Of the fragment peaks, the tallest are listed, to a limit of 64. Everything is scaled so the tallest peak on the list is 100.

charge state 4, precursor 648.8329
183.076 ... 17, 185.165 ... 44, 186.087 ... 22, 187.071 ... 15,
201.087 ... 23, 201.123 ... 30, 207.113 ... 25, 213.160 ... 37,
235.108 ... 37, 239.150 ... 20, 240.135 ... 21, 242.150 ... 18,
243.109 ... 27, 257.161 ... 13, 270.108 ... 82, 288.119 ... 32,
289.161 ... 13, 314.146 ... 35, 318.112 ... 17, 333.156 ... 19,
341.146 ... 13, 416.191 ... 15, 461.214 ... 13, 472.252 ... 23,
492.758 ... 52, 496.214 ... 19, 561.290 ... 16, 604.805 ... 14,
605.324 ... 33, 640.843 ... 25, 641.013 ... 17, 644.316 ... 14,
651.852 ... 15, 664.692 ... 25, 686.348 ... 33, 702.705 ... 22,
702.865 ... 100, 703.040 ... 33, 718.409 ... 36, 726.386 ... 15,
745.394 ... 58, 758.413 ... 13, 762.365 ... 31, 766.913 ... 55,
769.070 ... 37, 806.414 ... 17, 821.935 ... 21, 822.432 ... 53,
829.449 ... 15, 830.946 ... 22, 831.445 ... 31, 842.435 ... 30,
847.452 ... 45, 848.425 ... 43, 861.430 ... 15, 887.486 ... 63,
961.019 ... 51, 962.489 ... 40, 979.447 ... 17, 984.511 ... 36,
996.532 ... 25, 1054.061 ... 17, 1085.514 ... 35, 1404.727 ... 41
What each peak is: y_5 (605.32), y_6 (718.41), y_7 (847.45), y_8 (984.51), y_8^2 (492.76), y_9^2 (561.29), y_10^2 (604.81), y_12 (1404.73), y_12^2 (702.87), y_13^2 (766.91), y_14^2 (830.95), y_15^2 (887.49), y_16^2 (961.02), y_16^3 (641.01), y_17^2 (996.53), y_17^3 (664.69), y_18^3 (702.71), y_19^3 (726.39), y_20^3 (745.39), y_21^3 (769.07), b_3 (288.12), y_2-17 (257.16), y_7-18 (829.45), y_14-18^2 (821.94), y_14-17^2 (822.43), b_3-18 (270.11), b_4-18 (341.15), internal EA-18 (183.08), internal AN (186.09), internal EA (201.09), internal TV (201.12), internal IQ (242.15), internal GAN (243.11), internal AGAN (314.15), internal NAF (333.16), y_18^3 isotope (703.04), y_14^2 isotope (831.45)
Assignment: GTEAGANAFIQKPVSHHELTETVR
Estimated confidence: 98%
Formula: C112H178N34O37
Monoisotopic mass: 2591.3092 Da
Error: -2.6 ppm
Intensity explained: 66%
Bonds covered: 16 of 23
Protein: Chemotaxis protein CheY (MXAN_6033, Q1CZK5)
Taxon: Myxococcus xanthus
Observed mass: 2591.302 Da
Order not fixed by the main ion series: G1-E3, P13-V14, T20-R24

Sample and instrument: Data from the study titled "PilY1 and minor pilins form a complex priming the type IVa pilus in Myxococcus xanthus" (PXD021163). Taxonomy: Myxococcus xanthus DK 1622. The sample: strain: DK1622 derivative. For digestion, trypsin was used. Acquisition instrument: Q Exactive.